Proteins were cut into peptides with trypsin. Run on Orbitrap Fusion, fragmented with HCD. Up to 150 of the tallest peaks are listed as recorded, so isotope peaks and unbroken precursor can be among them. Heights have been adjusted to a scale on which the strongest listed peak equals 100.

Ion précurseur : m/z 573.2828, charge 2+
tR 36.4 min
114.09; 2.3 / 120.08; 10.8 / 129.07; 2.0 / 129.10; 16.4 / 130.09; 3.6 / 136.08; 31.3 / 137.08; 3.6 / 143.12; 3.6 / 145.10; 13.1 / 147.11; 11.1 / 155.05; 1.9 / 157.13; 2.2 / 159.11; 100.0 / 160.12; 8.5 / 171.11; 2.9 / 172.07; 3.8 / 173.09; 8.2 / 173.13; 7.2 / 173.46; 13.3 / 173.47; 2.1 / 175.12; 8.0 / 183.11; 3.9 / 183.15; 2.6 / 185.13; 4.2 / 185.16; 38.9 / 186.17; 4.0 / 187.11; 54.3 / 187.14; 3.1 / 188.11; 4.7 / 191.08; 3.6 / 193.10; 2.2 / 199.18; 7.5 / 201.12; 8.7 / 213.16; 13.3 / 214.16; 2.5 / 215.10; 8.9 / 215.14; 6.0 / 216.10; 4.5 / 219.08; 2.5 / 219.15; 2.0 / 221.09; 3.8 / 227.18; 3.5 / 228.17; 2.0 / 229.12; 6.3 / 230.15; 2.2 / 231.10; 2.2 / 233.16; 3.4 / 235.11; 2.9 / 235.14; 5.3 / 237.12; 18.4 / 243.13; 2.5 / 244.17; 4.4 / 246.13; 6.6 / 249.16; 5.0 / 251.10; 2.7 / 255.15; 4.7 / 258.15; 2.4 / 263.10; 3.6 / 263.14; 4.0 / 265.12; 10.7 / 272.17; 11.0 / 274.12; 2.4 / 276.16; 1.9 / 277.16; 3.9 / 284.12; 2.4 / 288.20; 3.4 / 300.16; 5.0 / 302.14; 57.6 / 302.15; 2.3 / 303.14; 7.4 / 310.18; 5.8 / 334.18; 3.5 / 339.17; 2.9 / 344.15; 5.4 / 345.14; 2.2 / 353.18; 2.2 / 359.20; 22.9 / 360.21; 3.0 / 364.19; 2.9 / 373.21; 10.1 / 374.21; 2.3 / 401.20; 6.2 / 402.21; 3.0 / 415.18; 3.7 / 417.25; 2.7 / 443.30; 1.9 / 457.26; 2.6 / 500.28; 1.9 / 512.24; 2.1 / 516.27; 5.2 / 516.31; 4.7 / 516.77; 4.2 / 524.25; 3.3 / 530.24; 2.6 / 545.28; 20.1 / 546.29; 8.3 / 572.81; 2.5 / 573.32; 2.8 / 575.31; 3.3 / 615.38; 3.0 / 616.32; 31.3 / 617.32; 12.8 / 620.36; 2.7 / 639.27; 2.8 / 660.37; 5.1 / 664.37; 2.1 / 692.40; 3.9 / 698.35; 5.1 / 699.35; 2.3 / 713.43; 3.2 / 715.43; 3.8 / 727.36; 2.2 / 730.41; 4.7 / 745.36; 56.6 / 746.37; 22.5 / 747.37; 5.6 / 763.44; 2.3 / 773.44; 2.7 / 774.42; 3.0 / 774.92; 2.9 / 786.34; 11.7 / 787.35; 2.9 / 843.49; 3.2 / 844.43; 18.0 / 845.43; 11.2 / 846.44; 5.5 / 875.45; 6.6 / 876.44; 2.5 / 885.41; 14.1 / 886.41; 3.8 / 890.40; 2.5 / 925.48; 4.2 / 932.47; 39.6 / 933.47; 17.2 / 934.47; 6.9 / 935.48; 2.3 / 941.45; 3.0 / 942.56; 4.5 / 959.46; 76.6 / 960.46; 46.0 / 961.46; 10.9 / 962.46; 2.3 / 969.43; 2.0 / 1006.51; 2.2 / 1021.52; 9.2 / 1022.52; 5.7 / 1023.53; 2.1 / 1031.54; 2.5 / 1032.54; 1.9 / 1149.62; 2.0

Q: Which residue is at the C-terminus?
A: That is arginine (R).

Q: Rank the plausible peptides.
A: SVDVEAWSPR
Certainty: confident

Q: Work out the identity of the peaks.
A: 159.11 [a2] | 160.12 [a2 M+1] | 175.12 [y1] | 187.11 [b2] | 188.11 [b2 M+1] | 201.12 [int VE-CO] | 215.10 [int VD] | 229.12 [int VE] | 255.15 [y2-NH3] | 272.17 [y2] | 284.12 [b3-H2O] | 300.16 [int VEA] | 302.14 [b3] | 303.14 [b3 M+1] | 344.15 [int DVE] | 359.20 [y3] | 360.21 [y3 M+1] | 373.21 [a4] | 374.21 [a4 M+1] | 401.20 [b4] | 402.21 [b4 M+1] | 415.18 [int DVEA] | 512.24 [b5-H2O] | 530.24 [b5] | 545.28 [y4] | 546.29 [y4 M+1] | 616.32 [y5] | 617.32 [y5 M+1] | 727.36 [y6-H2O] | 745.36 [y6] | 746.37 [y6 M+1] | 747.37 [y6 M+2] | 844.43 [y7] | 941.45 [y8-H2O] | 959.46 [y8] | 960.46 [y8 M+1] | 961.46 [y8 M+2] | 962.46 [y8 M+3]
Looks chimeric with: LVSDDVVEIR (2+), giving 213.16 [b2] | 288.20 [y2] | 417.25 [y3] | 516.31 [y4] | 615.38 [y5] | 730.41 [y6] | 845.43 [y7] | 932.47 [y8] | 1031.54 [y9]